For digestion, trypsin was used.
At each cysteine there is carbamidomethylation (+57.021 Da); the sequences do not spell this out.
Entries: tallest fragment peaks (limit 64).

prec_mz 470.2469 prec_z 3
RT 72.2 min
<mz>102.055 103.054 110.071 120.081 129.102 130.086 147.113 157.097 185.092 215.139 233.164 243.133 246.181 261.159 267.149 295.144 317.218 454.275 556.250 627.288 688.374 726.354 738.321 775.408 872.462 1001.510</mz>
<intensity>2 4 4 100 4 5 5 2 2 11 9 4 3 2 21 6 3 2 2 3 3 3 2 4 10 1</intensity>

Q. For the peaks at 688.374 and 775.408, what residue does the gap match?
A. The gap is 87.034, which matches serine (S), residue mass 87.032.

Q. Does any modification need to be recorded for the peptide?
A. No, none.

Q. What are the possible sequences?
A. FFIEPSSFHAVK (very high, 99%)

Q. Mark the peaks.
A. {"102.055": "E immonium", "110.071": "H immonium", "120.081": "F immonium", "129.102": "y1-H2O", "130.086": "y1-NH3", "147.113": "y1", "157.097": "int PS-CO", "185.092": "int PS", "215.139": "int IE-CO", "233.164": "int FI-CO", "243.133": "int IE", "246.181": "y2", "261.159": "int FI", "267.149": "a2", "295.144": "b2", "317.218": "y3", "454.275": "y4", "556.250": "int PSSFH", "627.288": "int PSSFHA", "688.374": "y6", "775.408": "y7", "872.462": "y8", "1001.510": "y9"}

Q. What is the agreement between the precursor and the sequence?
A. The calculated m/z comes out at 470.2468, for an error of +0.1 ppm.

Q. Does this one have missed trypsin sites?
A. None.